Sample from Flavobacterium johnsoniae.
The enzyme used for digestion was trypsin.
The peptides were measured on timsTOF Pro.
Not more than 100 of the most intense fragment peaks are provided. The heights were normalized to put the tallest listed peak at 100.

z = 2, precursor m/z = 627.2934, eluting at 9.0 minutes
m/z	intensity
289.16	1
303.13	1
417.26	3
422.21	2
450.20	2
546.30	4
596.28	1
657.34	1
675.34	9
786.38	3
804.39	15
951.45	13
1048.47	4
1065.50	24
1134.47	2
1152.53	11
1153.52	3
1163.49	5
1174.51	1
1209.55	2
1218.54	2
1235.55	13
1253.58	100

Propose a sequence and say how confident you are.
TSNFEEEKNR (prob. 0.99)

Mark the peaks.
* 289.16 = y2
* 417.26 = y3
* 546.30 = y4
* 675.34 = y5
* 804.39 = y6
* 951.45 = y7
* 1065.50 = y8
* 1152.53 = y9
* 303.13 = b3
* 450.20 = b4
* 657.34 = y5-H2O
* 786.38 = y6-H2O
* 1048.47 = y8-NH3
* 422.21 = a4
* 1253.58 = precursor